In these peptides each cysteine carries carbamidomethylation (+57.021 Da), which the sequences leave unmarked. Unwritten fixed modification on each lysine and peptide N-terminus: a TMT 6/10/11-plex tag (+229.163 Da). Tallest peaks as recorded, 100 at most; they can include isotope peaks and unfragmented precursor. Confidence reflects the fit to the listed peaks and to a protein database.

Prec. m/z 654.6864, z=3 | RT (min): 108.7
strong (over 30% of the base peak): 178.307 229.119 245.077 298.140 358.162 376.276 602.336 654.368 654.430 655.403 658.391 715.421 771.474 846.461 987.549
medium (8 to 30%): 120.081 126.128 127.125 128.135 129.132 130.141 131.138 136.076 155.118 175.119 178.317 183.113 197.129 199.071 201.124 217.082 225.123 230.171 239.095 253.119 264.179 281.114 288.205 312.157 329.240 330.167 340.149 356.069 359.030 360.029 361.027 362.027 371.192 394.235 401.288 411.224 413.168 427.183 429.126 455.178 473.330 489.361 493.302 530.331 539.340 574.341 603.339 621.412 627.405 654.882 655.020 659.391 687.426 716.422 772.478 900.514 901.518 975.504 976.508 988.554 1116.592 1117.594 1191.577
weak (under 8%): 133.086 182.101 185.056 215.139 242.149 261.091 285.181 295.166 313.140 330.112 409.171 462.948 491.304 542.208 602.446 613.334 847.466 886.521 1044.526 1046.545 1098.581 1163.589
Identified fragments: reporter ion at 126.128; reporter ion at 127.125; reporter ion at 128.135; reporter ion at 129.132; reporter ion at 130.141; reporter ion at 131.138; y1 at 175.119; whole tag at 230.171; y2 at 288.205; internal SEL-18 at 312.157; b1 at 329.240; internal SEL at 330.167; internal EIQ at 371.192; y3 at 401.288; y4 at 530.331; a4 at 574.341; b4 at 602.336; b4+i at 603.339; y5 at 658.391; y5+i at 659.391; a5 at 687.426; b5 at 715.421; b5+i at 716.422; y6 at 771.474; y6+i at 772.478; b6 at 846.461; b6+i at 847.466; y7 at 900.514; y7+i at 901.518; b7 at 975.504; b7+i at 976.508; y8 at 987.549; y8+i at 988.554; b8-18 at 1044.526; y9-18 at 1098.581; y9 at 1116.592; y9+i at 1117.594; a9 at 1163.589; b9 at 1191.577
Rank 1: VGSELMESEIQELLR 99%
Mods: only the fixed ones
Molecular formula: C81[13C]4H145N20[15N]O29S
Precursor neutral mass: 1961.037 Da
Order not fixed by the main ion series: G2-E4

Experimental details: The specimen is from Arabidopsis thaliana. Seedlings lysed in urea/SDS buffer, FASP digestion, TMT6 labelling, offline pre-fractionation on Ultimate 3000, nano-LC-MS/MS on Orbitrap Fusion Lumos with EASY-nLC; Proteome Discoverer 2.1 and Scaffold Q+. Sample details: strain: Col-4; material: seedlings; genotype: wild type; medium: half-strength Murashige and Skoog, 1% sucrose, agar; fraction: 5. Peptides were produced with trypsin as the protease. Instrument: Orbitrap Fusion Lumos; fragmentation: HCD.